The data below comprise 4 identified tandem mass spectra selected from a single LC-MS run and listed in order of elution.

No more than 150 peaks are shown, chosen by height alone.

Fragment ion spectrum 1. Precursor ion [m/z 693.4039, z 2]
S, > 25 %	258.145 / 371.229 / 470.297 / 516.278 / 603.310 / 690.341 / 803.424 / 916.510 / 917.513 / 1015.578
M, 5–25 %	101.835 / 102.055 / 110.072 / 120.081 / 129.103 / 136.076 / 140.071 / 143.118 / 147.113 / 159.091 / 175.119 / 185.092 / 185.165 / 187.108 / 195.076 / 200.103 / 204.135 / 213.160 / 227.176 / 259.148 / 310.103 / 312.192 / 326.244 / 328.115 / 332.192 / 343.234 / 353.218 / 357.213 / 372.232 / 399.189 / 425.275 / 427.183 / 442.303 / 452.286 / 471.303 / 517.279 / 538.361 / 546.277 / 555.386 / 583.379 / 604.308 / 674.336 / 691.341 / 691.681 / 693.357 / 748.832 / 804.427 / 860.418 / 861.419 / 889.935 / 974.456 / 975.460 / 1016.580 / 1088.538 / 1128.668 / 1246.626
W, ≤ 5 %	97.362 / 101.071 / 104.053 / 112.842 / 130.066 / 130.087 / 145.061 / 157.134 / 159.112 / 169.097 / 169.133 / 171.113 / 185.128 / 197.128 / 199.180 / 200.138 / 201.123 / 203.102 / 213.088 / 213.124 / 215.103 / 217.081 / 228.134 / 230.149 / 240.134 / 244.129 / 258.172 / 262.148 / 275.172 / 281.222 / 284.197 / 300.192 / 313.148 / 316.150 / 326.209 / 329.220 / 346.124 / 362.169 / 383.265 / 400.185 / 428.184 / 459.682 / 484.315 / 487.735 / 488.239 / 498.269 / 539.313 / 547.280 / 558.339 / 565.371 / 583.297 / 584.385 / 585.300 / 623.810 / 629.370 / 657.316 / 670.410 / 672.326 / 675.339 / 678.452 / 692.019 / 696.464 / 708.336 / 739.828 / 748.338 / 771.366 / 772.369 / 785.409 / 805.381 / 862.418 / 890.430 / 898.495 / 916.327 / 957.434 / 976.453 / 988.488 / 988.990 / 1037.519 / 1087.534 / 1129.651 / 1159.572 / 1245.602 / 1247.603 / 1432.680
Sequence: SGLLVILSSPSGAGK
Reliability: confident
Alternatives: nothing close
Modified residues: none
Theoretical neutral mass: 1384.7926 Da
Precursor mass error: +0.5 ppm
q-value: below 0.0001
Order not fixed by the main ion series: S1-G2, P10-S11
Peak identities: 129.103 [y(1)-H2O]; 130.087 [y(1)-NH3]; 143.118 [int(GL-CO)]; 145.061 [b(2)]; 147.113 [y(1)]; 171.113 [int(GL)]; 185.092 [int(SP)]; 185.165 [int(LV-CO)]; 187.108 [y(2)-NH3]; 199.180 [int(LL-CO)]; 201.123 [int(LS)]; 204.135 [y(2)]; 213.160 [int(LV)]; 227.176 [int(LL)]; 230.149 [a(3)]; 240.134 [b(3)-H2O]; 258.145 [b(3)]; 259.148 [b(3) M+1]; 275.172 [y(3)]; 284.197 [int(GLL)]; 313.148 [int(PSGA)]; 326.244 [int(LLV)]; 332.192 [y(4)]; 343.234 [a(4)]; 353.218 [b(4)-H2O]; 371.229 [b(4)]; 372.232 [b(4) M+1]; 383.265 [int(GLLV)]; 442.303 [a(5)]; 452.286 [b(5)-H2O]; 470.297 [b(5)]; 471.303 [b(5) M+1]; 498.269 [y(6)-H2O]; 516.278 [y(6)]; 517.279 [y(6) M+1]; 555.386 [a(6)]; 565.371 [b(6)-H2O]; 583.379 [b(6)]; 584.385 [b(6) M+1]; 585.300 [y(7)-H2O]; 603.310 [y(7)]; 604.308 [y(7) M+1]; 672.326 [y(8)-H2O]; 678.452 [b(7)-H2O]; 690.341 [y(8)]; 691.341 [y(8) M+1]; 696.464 [b(7)]; 785.409 [y(9)-H2O]; 803.424 [y(9)]; 804.427 [y(9) M+1]; 898.495 [y(10)-H2O]; 916.510 [y(10)]; 917.513 [y(10) M+1]; 1015.578 [y(11)]; 1016.580 [y(11) M+1]; 1128.668 [y(12)]

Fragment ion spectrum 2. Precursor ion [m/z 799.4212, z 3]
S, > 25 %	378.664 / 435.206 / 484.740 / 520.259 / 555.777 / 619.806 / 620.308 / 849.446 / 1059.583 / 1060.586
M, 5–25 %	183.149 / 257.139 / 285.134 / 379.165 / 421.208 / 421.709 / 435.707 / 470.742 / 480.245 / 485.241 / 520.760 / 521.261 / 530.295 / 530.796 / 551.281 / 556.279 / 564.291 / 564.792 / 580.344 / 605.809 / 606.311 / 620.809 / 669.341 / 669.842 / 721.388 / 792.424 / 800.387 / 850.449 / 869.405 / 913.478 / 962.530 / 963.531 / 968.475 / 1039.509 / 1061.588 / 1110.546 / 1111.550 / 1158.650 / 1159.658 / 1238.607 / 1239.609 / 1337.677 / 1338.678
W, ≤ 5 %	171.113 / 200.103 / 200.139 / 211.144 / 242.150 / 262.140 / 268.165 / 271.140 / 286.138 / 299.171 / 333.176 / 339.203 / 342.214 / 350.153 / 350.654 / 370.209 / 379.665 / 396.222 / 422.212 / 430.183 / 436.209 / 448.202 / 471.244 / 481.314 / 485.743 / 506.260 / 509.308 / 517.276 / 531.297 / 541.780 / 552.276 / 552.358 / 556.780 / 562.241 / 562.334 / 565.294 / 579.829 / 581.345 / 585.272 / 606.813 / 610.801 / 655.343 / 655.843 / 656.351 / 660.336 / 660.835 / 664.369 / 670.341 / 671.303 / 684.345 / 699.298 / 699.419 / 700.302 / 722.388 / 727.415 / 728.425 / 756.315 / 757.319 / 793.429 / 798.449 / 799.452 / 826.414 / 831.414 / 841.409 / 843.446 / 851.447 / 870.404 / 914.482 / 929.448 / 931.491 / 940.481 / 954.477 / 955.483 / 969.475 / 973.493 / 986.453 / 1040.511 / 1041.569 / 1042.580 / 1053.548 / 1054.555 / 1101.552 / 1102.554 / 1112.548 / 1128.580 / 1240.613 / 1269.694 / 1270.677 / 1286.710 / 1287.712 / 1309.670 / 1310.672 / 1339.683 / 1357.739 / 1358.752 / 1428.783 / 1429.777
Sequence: HFYGGHGIVAAQVPLGAGLAFADK
Reliability: confident
Alternatives: nothing close
Modified residues: none
Theoretical neutral mass: 2395.2437 Da
Precursor mass error: -0.8 ppm
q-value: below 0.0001
Order not fixed by the main ion series: H1-F2, D23-K24
Peak identities: 171.113 [int(GI)]; 183.149 [int(PL-CO)]; 200.103 [int(AQ)]; 211.144 [int(PL)]; 242.150 [int(VAA)]; 257.139 [a(2)]; 262.140 [y(2)]; 268.165 [int(PLG)]; 271.140 [int(AAQ)]; 285.134 [b(2)]; 286.138 [b(2) M+1]; 299.171 [int(AQV)]; 333.176 [y(3)]; 339.203 [int(PLGA)]; 350.153 [b(6)(2+)]; 350.654 [b(6)(2+) M+1]; 370.209 [int(VAAQ)]; 378.664 [b(7)(2+)]; 379.165 [b(7)(2+) M+1]; 379.665 [b(7)(2+) M+2]; 396.222 [int(AQVP)]; 430.183 [b(3)-H2O]; 435.206 [b(8)(2+)]; 435.707 [b(8)(2+) M+1]; 436.209 [b(8)(2+) M+2]; 448.202 [b(3)]; 480.245 [y(4)]; 484.740 [b(9)(2+)]; 485.241 [b(9)(2+) M+1]; 485.743 [b(9)(2+) M+2]; 509.308 [int(PLGAGL)]; 520.259 [b(10)(2+)]; 520.760 [b(10)(2+) M+1]; 521.261 [b(10)(2+) M+2]; 530.295 [y(11)(2+)]; 530.796 [y(11)(2+) M+1]; 531.297 [y(11)(2+) M+2]; 551.281 [y(5)]; 555.777 [b(11)(2+)]; 556.279 [b(11)(2+) M+1]; 556.780 [b(11)(2+) M+2]; 562.241 [b(5)]; 579.829 [y(12)(2+)]; 610.801 [b(12)-H2O(2+)]; 619.806 [b(12)(2+)]; 620.308 [b(12)(2+) M+1]; 620.809 [b(12)(2+) M+2]; 660.336 [b(13)-H2O(2+)]; 660.835 [b(13)-H2O(2+) M+1]; 664.369 [y(6)]; 669.341 [b(13)(2+)]; 669.842 [b(13)(2+) M+1]; 670.341 [b(13)(2+) M+2]; 671.303 [a(6)]; 699.298 [b(6)]; 700.302 [b(6) M+1]; 721.388 [y(7)]; 722.388 [y(7) M+1]; 756.315 [b(7)]; 757.319 [b(7) M+1]; 792.424 [y(8)]; 793.429 [y(8) M+1]; 841.409 [a(8)]; 849.446 [y(9)]; 850.449 [y(9) M+1]; 851.447 [y(9) M+2]; 869.405 [b(8)]; 870.404 [b(8) M+1]; 940.481 [a(9)]; 962.530 [y(10)]; 963.531 [y(10) M+1]; 968.475 [b(9)]; 969.475 [b(9) M+1]; 1039.509 [b(10)]; 1040.511 [b(10) M+1]; 1041.569 [y(11)-H2O]; 1042.580 [y(11)-H2O M+1]; 1059.583 [y(11)]; 1060.586 [y(11) M+1]; 1061.588 [y(11) M+2]; 1110.546 [b(11)]; 1111.550 [b(11) M+1]; 1112.548 [b(11) M+2]; 1158.650 [y(12)]; 1159.658 [y(12) M+1]; 1238.607 [b(12)]; 1239.609 [b(12) M+1]; 1240.613 [b(12) M+2]; 1269.694 [y(13)-NH3]; 1286.710 [y(13)]; 1287.712 [y(13) M+1]; 1309.670 [a(13)]; 1310.672 [a(13) M+1]; 1337.677 [b(13)]; 1338.678 [b(13) M+1]; 1339.683 [b(13) M+2]; 1357.739 [y(14)]; 1358.752 [y(14) M+1]; 1428.783 [y(15)]; 1429.777 [y(15) M+1]

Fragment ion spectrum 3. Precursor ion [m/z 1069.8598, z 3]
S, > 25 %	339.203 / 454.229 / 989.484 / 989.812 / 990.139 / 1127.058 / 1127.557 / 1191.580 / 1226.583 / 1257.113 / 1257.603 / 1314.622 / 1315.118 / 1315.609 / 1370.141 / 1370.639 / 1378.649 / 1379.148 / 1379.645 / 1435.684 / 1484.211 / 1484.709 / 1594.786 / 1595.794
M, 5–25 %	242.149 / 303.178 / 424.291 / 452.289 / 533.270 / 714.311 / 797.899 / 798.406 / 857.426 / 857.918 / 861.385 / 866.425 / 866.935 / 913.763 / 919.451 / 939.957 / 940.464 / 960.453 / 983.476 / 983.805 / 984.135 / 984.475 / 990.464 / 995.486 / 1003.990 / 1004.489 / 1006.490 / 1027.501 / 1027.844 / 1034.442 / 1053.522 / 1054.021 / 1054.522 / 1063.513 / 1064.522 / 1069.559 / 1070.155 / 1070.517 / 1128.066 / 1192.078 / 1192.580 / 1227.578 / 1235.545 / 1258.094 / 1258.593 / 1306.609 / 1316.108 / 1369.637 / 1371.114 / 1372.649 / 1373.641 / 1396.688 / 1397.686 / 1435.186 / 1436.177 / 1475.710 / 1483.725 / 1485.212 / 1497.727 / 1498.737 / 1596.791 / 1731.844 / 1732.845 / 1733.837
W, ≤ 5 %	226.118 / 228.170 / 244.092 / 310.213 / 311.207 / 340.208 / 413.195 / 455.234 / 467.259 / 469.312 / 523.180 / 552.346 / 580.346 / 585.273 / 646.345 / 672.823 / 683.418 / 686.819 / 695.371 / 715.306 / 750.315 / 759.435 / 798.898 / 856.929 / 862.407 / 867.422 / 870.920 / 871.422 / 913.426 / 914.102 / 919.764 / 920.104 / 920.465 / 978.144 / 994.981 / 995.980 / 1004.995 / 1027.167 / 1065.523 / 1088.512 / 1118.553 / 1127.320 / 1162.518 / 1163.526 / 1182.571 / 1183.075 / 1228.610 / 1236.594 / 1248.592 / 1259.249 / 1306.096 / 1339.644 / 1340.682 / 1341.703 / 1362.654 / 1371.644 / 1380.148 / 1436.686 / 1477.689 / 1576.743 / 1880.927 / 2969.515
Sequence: AGLPLQDMEFVQFHPTGIYGSGCLITEGAR
Reliability: fairly confident
Alternatives: nothing close
Peak identities: 242.149 [b(3)]; 244.092 [int(QD)]; 303.178 [y(3)]; 311.207 [a(4)]; 339.203 [b(4)]; 340.208 [b(4) M+1]; 413.195 [int(QFH)]; 424.291 [a(5)]; 452.289 [b(5)]; 454.229 [int(PLQD)]; 455.234 [int(PLQD) M+1]; 533.270 [y(5)]; 552.346 [a(6)]; 580.346 [b(6)]; 585.273 [int(PLQDM)]; 646.345 [y(6)]; 695.371 [b(7)]; 714.311 [int(PLQDME)]; 759.435 [y(7)]; 797.899 [y(16)(2+)]; 798.406 [y(16)(2+) M+1]; 857.426 [y(17)-H2O(2+)]; 857.918 [y(17)-NH3(2+)]; 866.425 [y(17)(2+)]; 919.451 [y(9)]; 939.957 [y(18)(2+)]; 940.464 [y(18)(2+) M+1]; 989.484 [y(10)-NH3]; 994.981 [y(19)-H2O(2+)]; 995.486 [y(19)-NH3(2+)]; 995.980 [y(19)-NH3(2+) M+1]; 1003.990 [y(19)(2+)]; 1004.489 [y(19)(2+) M+1]; 1004.995 [y(19)(2+) M+2]; 1006.490 [y(10)]; 1027.167 [y(28)(3+)]; 1053.522 [y(20)(2+)]; 1054.021 [y(20)(2+) M+1]; 1054.522 [y(20)(2+) M+2]; 1063.513 [y(11)]; 1064.522 [y(11) M+1]; 1065.523 [y(11) M+2]; 1118.553 [y(21)-NH3(2+)]; 1127.058 [y(21)(2+)]; 1127.557 [y(21)(2+) M+1]; 1128.066 [y(21)(2+) M+2]; 1182.571 [y(22)-H2O(2+)]; 1183.075 [y(22)-H2O(2+) M+1]; 1191.580 [y(22)(2+)]; 1192.078 [y(22)(2+) M+1]; 1192.580 [y(22)(2+) M+2]; 1226.583 [y(12)]; 1227.578 [y(12) M+1]; 1248.592 [y(23)-NH3(2+)]; 1257.113 [y(23)(2+)]; 1306.096 [y(24)-NH3(2+)]; 1306.609 [y(24)-NH3(2+) M+1]; 1314.622 [y(24)(2+)]; 1315.118 [y(24)(2+) M+1]; 1315.609 [y(24)(2+) M+2]; 1316.108 [y(24)(2+) M+3]; 1339.644 [y(13)]; 1369.637 [y(25)-H2O(2+)]; 1370.141 [y(25)-NH3(2+)]; 1370.639 [y(25)-NH3(2+) M+1]; 1378.649 [y(25)(2+)]; 1379.148 [y(25)(2+) M+1]; 1379.645 [y(25)(2+) M+2]; 1380.148 [y(25)(2+) M+3]; 1396.688 [y(14)]; 1397.686 [y(14) M+1]; 1435.186 [y(26)(2+)]; 1435.684 [y(26)(2+) M+1]; 1436.177 [y(26)(2+) M+2]; 1436.686 [y(26)(2+) M+3]; 1483.725 [y(27)(2+)]; 1497.727 [y(15)]; 1498.737 [y(15) M+1]; 1594.786 [y(16)]; 1595.794 [y(16) M+1]; 1596.791 [y(16) M+2]; 1731.844 [y(17)]; 1732.845 [y(17) M+1]; 1733.837 [y(17) M+2]

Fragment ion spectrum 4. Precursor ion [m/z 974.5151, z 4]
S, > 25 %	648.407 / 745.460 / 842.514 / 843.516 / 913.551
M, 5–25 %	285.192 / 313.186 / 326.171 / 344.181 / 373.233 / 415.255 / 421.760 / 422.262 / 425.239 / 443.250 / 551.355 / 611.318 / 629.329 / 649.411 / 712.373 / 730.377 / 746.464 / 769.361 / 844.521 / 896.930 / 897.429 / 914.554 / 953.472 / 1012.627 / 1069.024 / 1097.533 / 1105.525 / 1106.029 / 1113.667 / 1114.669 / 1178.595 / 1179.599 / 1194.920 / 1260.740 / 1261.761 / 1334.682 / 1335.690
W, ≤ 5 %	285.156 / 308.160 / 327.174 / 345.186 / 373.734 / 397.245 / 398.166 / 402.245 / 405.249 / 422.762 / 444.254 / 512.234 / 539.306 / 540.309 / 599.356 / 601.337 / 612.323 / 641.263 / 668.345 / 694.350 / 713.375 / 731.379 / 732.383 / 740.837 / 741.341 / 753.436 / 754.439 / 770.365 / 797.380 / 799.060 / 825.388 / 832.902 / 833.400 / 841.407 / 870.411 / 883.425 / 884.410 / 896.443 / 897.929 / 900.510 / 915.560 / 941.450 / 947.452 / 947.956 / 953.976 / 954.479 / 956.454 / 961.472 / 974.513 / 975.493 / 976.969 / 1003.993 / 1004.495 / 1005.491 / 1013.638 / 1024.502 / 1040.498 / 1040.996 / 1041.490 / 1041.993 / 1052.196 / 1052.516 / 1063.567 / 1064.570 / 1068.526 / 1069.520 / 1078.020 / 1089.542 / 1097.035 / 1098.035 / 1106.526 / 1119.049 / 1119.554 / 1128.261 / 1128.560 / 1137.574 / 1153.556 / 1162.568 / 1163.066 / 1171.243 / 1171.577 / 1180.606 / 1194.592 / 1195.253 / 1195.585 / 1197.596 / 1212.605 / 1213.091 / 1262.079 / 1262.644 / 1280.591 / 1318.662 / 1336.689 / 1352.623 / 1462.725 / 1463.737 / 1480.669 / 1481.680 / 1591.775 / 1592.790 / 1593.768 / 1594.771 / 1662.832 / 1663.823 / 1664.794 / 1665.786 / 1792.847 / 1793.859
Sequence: ETLVWTPGQDGWKPADEVAELAQLFTVAPPPPPLPK
Reliability: fairly confident
Alternatives: nothing close
Modified residues: none
Theoretical neutral mass: 3894.0244 Da
Precursor mass error: +1.8 ppm
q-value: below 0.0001
Order not fixed by the main ion series: E1-L3, P7-V18, A19-E20, L21-L24, P32-K36
Peak identities: 313.186 [int(LAQ)]; 326.171 [b(3)-H2O]; 327.174 [b(3)-H2O M+1]; 344.181 [b(3)]; 345.186 [b(3) M+1]; 373.233 [y(7)(2+)]; 373.734 [y(7)(2+) M+1]; 398.166 [int(PGQD)]; 405.249 [int(PPPL)]; 415.255 [a(4)]; 421.760 [y(8)(2+)]; 422.262 [y(8)(2+) M+1]; 422.762 [y(8)(2+) M+2]; 425.239 [b(4)-H2O]; 443.250 [b(4)]; 444.254 [b(4) M+1]; 512.234 [int(PADEV)]; 551.355 [y(5)]; 599.356 [int(PPPPPL)]; 601.337 [a(5)]; 611.318 [b(5)-H2O]; 612.323 [b(5)-H2O M+1]; 629.329 [b(5)]; 641.263 [int(PGQDGW)]; 648.407 [y(6)]; 649.411 [y(6) M+1]; 712.373 [b(6)-H2O]; 713.375 [b(6)-H2O M+1]; 730.377 [b(6)]; 731.379 [b(6) M+1]; 732.383 [b(6) M+2]; 745.460 [y(7)]; 746.464 [y(7) M+1]; 842.514 [y(8)]; 843.516 [y(8) M+1]; 844.521 [y(8) M+2]; 913.551 [y(9)]; 914.554 [y(9) M+1]; 915.560 [y(9) M+2]; 974.513 [precursor(4+)]; 1005.491 [b(18)(2+)]; 1012.627 [y(10)]; 1013.638 [y(10) M+1]; 1105.525 [b(20)(2+)]; 1106.029 [b(20)(2+) M+1]; 1106.526 [b(20)(2+) M+2]; 1113.667 [y(11)]; 1114.669 [y(11) M+1]; 1153.556 [b(21)-NH3(2+)]; 1260.740 [y(12)]; 1352.623 [b(12)-H2O]

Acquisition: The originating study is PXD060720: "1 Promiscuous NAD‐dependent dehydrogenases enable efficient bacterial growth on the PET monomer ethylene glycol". This one is from Paracoccus denitrificans SD1. Recorded for this sample: material: cells. Peptides were generated by digestion with trypsin. Setup: Orbitrap Exploris 480, HCD.